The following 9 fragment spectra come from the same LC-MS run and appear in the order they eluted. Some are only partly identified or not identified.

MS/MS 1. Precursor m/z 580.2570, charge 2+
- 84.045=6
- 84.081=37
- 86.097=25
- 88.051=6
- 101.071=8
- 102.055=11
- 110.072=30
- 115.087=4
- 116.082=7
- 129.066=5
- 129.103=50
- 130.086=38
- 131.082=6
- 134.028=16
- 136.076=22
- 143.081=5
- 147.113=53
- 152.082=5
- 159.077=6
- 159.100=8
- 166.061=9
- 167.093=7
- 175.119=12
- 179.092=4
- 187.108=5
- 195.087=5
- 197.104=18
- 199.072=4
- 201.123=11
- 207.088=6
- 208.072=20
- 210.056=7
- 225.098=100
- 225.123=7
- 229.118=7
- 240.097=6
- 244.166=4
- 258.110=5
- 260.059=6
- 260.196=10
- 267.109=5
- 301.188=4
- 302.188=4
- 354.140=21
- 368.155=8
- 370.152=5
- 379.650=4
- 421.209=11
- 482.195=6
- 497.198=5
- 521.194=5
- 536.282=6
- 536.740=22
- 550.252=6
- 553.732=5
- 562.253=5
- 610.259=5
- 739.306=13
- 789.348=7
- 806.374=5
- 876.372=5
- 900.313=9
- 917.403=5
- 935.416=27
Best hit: none found

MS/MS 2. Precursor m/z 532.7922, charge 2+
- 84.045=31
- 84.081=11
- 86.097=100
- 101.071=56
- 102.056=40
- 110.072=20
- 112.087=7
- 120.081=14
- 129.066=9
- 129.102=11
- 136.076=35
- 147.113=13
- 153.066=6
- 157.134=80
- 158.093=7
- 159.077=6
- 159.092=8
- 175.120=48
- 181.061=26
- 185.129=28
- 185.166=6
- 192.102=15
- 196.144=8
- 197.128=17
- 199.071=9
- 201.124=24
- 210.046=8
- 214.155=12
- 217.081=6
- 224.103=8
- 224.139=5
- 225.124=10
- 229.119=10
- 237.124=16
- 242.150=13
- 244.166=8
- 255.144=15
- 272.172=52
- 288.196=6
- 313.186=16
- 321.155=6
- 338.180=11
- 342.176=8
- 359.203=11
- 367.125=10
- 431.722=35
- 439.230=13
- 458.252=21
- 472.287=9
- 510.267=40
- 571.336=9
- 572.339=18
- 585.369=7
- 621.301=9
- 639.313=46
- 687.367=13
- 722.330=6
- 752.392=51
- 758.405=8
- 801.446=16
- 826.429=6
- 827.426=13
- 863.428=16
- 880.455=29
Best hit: ALQLEATYR
Match confidence: 99%
Matched intensity: 59%
Bonds covered: 7 of 8
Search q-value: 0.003
Taxon: Caenorhabditis elegans
Termini: one end was not made by the enzyme
Ions assigned:
86.097: imm(L/I)
157.134: a2
101.071: imm(Q)
752.392: y6
175.120: y1
639.313: y5
102.056: imm(E)
510.267: y4
431.722: y7-H2O(2+)
136.076: imm(Y)
84.045: imm(E-H2O)
880.455: y7
185.129: b2
863.428: y7-NH3
313.186: b3
242.150: int. LQ
439.230: y3
214.155: int. LQ-CO
338.180: y2
621.301: y5-H2O
158.093: y1-NH3
112.087: imm(R-NH3)
321.155: y2-NH3

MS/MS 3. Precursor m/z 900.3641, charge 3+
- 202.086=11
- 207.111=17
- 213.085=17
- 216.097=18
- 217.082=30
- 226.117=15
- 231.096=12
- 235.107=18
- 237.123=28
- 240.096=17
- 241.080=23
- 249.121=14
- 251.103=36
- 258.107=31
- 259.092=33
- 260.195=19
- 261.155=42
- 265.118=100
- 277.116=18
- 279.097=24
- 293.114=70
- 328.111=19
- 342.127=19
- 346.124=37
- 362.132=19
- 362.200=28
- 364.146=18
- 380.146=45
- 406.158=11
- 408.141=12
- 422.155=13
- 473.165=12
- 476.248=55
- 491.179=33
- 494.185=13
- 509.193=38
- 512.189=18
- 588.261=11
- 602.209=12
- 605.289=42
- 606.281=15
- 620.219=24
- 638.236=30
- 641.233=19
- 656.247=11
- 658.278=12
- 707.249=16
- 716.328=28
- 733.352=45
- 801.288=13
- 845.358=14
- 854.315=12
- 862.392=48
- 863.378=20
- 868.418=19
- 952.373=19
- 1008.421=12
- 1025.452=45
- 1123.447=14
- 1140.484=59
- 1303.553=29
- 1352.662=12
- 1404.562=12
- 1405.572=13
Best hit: YESEEYSFEETYDYEQENTNK selected as M+2
Match confidence: 99%
Matched intensity: 73%
Bonds covered: 14 of 20
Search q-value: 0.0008
Taxon: Caenorhabditis elegans
Ions assigned:
265.118: a2
293.114: b2
1140.484: y9
476.248: y4
862.392: y7
380.146: b3
1025.452: y8
733.352: y6
605.289: y5
261.155: y2
509.193: b4
346.124: int. ESE
251.103: int. YS
491.179: b4-H2O
259.092: int. EE
258.107: int. EQ
217.082: int. ES
638.236: b5
1303.553: y10
362.200: y3
716.328: y6-NH3
279.097: int. YD
620.219: b5-H2O
241.080: int. EE-H2O
362.132: b3-H2O
216.097: int. NT
277.116: int. FE
235.107: int. SF
207.111: int. SF-CO
1123.447: y9-NH3
845.358: y7-NH3
801.288: b6
422.155: int. EEY
408.141: int. DYE
231.096: int. ET
1008.421: y8-NH3
588.261: y5-NH3

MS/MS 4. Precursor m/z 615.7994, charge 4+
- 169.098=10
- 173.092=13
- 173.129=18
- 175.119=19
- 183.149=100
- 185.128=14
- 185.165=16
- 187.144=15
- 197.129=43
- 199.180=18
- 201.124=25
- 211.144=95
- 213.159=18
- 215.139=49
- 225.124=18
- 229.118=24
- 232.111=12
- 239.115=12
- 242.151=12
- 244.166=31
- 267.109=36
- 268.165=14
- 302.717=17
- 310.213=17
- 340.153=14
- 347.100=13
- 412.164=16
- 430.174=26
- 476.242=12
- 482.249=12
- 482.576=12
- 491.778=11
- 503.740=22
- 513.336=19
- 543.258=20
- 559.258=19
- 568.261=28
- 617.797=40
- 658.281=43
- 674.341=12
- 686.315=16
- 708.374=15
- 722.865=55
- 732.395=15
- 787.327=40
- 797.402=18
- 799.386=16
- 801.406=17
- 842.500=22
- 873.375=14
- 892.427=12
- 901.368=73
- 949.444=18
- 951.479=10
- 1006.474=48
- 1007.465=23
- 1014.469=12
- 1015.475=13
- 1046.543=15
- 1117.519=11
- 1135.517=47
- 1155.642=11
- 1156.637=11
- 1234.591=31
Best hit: HEYLDENIPLVEGGC(+57.02)DSNLRK selected as M+2
Match confidence: 99%
Matched intensity: 63%
Bonds covered: 14 of 20
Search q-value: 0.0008
Taxon: Caenorhabditis elegans
Ions assigned:
183.149: int. IP-CO
211.144: int. IP
901.368: b7
722.865: y13(2+)
1006.474: y9
1135.517: y10
658.281: b5
617.797: y11(2+)
787.327: b6
267.109: b2
1234.591: y11
568.261: y10(2+)
430.174: b3
201.124: int. LD-CO
229.118: int. LD
503.740: y9(2+)
543.258: b4
559.258: y10-H2O(2+)
949.444: y8
213.159: int. LV
310.213: int. PLV
185.165: int. LV-CO
412.164: b3-H2O
732.395: y6
873.375: a7
1015.475: b8+i
239.115: a2
674.341: y12(2+)
892.427: y7
482.249: y13(3+)
1014.469: b8
1117.519: y10-H2O

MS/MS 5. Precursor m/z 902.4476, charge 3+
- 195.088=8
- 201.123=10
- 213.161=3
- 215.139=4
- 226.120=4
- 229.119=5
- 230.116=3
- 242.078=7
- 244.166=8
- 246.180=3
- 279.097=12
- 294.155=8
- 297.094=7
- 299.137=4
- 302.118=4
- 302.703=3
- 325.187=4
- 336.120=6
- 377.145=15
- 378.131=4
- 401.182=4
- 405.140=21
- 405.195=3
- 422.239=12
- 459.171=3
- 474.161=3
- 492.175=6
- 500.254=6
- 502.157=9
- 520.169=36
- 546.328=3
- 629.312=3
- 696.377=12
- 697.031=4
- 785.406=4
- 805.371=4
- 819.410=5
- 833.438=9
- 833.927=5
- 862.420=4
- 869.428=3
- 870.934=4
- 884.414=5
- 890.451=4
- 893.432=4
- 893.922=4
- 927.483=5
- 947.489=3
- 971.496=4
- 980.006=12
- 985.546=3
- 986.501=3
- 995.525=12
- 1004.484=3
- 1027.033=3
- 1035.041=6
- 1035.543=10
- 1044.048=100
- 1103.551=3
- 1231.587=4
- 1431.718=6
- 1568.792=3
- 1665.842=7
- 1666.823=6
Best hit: SN(-17.03)GYDVPPLNPHSIQVNEEREISK
Match confidence: 40%
Ions assigned:
1044.048: y18(2+)
520.169: b5
405.140: b4
377.145: a4
995.525: y17(2+)
279.097: int. YD
422.239: int. PPLN
201.123: int. SI
1035.543: y18-NH3(2+)
833.438: y14(2+)
502.157: b5-H2O
1665.842: y14
242.078: b3
336.120: int. GYD
1035.041: y18-H2O(2+)
1431.718: y12
325.187: int. PLN
890.451: y7
986.501: y8-H2O
1103.551: y9
1568.792: y13
1004.484: y8

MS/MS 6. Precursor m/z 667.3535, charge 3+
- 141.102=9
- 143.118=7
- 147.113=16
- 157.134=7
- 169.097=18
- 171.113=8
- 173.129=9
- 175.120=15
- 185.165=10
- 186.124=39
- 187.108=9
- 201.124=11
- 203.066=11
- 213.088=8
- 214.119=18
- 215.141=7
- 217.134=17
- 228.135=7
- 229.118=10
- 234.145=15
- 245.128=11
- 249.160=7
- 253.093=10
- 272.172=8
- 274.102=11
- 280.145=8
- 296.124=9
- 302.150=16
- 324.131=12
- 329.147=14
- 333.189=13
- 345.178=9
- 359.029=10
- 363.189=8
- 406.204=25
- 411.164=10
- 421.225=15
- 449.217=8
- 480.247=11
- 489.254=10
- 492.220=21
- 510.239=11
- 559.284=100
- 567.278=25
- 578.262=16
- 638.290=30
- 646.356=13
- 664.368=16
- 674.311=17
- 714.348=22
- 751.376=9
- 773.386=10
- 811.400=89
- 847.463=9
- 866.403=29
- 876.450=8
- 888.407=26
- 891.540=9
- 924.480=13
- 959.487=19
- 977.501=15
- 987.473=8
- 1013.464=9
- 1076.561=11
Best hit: LYK(+57.02)TTPDTVIPFGFESK
Match confidence: 65%
Ions assigned:
811.400: y7
567.278: y5
406.204: y7(2+)
714.348: y6
959.487: b8-H2O
147.113: y1
578.262: int. PFGFE
664.368: b5
302.150: int. PFG
977.501: b8
234.145: y2
924.480: y8
646.356: b5-H2O
480.247: b8-H2O(2+)
1076.561: b9
489.254: b8(2+)
345.178: y3-H2O
449.217: int. PFGF
363.189: y3
876.450: b7
249.160: a2

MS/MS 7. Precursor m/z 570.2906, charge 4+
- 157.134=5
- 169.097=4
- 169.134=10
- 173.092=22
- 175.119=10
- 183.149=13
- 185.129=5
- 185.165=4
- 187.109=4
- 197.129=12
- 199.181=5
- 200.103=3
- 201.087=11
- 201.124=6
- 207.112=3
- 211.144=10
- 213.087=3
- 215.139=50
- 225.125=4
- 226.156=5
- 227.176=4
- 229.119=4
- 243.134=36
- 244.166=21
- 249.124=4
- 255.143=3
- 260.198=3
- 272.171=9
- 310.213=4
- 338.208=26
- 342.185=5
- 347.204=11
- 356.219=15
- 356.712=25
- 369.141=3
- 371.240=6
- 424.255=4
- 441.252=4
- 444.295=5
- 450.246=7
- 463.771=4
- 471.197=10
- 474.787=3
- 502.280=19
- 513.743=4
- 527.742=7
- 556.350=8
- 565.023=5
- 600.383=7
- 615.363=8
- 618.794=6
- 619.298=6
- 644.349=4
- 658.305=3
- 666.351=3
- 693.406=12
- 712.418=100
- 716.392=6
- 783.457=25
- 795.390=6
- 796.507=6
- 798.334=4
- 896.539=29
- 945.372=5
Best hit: AEM(+15.99)SFYRDEIAAAIHAQLPK selected as M+1
Match confidence: 75%
Ions assigned:
173.092: a2
244.166: y2
693.406: y6
201.087: b2
347.204: y6(2+)
556.350: y5
226.156: y2-H2O
474.787: y9(2+)

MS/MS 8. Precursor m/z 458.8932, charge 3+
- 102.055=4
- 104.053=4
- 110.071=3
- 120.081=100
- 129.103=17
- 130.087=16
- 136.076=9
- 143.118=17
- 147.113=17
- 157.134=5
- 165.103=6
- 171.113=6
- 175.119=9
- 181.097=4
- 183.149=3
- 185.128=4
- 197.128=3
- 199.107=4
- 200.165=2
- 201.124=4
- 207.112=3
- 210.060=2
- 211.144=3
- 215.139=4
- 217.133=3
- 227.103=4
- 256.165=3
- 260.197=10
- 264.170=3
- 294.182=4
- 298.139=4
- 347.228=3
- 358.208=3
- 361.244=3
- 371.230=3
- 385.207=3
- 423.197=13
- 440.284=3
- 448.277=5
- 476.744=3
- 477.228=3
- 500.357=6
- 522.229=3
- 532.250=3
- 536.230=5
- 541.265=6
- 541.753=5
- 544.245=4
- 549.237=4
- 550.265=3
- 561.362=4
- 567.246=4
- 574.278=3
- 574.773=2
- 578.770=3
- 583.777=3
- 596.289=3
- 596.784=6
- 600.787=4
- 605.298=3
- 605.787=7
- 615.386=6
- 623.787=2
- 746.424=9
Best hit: FQEFVLDPTLK plus a calcium ion in place of two protons (+37.947 Da), site not determined
Match confidence: 25%
Ions assigned:
120.081: imm(F)
147.113: y1
129.103: y1-H2O
130.087: y1-NH3
260.197: y2
605.787: y10-NH3(2+)
541.265: y9-H2O(2+)
171.113: int. PT-CO
541.753: y9-NH3(2+)
102.055: imm(E)
181.097: int. PT-H2O
199.107: int. PT
215.139: int. TL
477.228: y8-NH3(2+)
605.298: y10-H2O(2+)
197.128: int. TL-H2O
440.284: y4-H2O
476.744: y8-H2O(2+)
361.244: y3
550.265: y9(2+)

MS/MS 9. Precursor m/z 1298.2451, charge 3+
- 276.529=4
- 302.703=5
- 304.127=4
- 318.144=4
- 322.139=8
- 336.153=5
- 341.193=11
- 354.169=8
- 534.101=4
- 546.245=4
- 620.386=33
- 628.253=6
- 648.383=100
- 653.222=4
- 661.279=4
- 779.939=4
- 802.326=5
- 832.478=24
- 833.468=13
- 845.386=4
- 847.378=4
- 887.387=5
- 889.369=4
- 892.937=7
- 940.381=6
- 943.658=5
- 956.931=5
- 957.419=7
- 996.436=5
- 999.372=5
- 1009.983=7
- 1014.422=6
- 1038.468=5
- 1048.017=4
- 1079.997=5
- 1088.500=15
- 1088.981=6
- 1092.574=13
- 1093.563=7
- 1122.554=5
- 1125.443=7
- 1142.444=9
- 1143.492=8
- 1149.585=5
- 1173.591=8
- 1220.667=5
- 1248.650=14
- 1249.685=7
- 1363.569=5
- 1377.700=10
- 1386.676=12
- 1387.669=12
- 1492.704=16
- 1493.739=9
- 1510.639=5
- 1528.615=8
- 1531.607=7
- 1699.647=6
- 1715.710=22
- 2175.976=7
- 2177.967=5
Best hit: RPSPPIPSPYGVEDSGFM(+15.99)SGTPSGPSSDSNQGQGYTFS selected as M+2
Match confidence: 90%
Matched intensity: 55%
Bonds covered: 11 of 37
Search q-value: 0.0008
Taxon: Caenorhabditis elegans
Ions assigned:
648.383: b6
620.386: a6
832.478: b8
1715.710: y17
1088.500: b21(2+)
1248.650: b12
1092.574: b10
341.193: b3
1377.700: b13
322.139: int. GYT
354.169: y3
2175.976: b21
1531.607: y15
1079.997: b21-NH3(2+)
1149.585: b11
956.931: b18-H2O(2+)
1220.667: a12
336.153: y3-H2O
887.387: y8
661.279: int. PYGVED
318.144: int. PYG
304.127: int. GYT-H2O

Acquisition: Species listed for the study: Caenorhabditis elegans and Homo sapiens. Cleavage enzyme: trypsin. Instrument: Q Exactive HF, HCD.